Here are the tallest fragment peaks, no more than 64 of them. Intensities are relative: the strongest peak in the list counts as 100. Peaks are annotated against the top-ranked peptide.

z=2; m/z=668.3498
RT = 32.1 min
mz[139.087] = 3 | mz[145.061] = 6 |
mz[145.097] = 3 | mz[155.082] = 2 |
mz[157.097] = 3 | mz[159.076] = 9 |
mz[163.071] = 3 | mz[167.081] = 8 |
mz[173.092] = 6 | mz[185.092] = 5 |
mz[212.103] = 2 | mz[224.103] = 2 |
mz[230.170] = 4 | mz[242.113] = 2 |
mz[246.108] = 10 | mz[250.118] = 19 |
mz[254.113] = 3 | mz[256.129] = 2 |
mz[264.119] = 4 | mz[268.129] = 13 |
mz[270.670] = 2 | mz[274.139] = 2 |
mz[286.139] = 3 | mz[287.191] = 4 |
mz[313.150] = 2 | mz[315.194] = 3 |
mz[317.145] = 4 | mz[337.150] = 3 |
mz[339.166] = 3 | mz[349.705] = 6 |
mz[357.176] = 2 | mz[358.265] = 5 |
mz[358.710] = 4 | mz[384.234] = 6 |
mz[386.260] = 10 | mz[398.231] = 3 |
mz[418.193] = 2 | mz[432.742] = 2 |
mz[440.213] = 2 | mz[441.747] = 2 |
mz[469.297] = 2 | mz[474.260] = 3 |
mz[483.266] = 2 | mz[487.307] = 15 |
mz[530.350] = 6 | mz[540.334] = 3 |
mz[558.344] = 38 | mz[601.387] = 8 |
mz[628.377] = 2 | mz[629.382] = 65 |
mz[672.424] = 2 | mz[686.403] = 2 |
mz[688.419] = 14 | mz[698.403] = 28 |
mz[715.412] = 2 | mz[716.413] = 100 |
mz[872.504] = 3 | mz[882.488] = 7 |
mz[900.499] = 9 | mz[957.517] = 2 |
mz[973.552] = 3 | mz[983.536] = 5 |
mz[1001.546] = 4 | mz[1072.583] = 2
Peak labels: 163.07 -> y2, 264.12 -> y3, 287.19 -> b1, 386.26 -> b2, 487.31 -> b3, 558.34 -> b4, 629.38 -> b5, 716.41 -> b6, 900.50 -> b8, 1001.55 -> b9, 1072.58 -> b10, 145.06 -> y2-H2O, 246.11 -> y3-H2O, 317.15 -> y4-H2O, 418.19 -> y5-H2O, 469.30 -> b3-H2O, 540.33 -> b4-H2O, 698.40 -> b6-H2O, 882.49 -> b8-H2O, 983.54 -> b9-H2O, 358.27 -> a2, 530.35 -> a4, 601.39 -> a5, 688.42 -> a6, 872.50 -> a8, 973.55 -> a9, 145.10 -> int(TA-CO), 155.08 -> int(TA-H2O), 157.10 -> int(SP-CO), 159.08 -> int(AS), 167.08 -> int(SP-H2O), 173.09 -> int(TA), 185.09 -> int(SP), 256.13 -> int(ASP), 268.13 -> int(PST-H2O), 274.14 -> int(TAT), 286.14 -> int(PST), 357.18 -> int(PSTA), 230.17 -> cleaved tag
Peptide matches:
* [TMT6plex]-GVTAASPSTATGS 99%
PTMs: a TMT 6/10/11-plex tag on the N-terminus
Calculated monoisotopic mass: 1334.6881 Da
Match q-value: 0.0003
Observed mass: 1334.685 Da
Order taken from the database: P7-S8, G12-S13

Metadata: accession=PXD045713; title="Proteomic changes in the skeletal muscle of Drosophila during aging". organism=Drosophila melanogaster. Cleaved with trypsin. Instrument and fragmentation method: Orbitrap Fusion, HCD.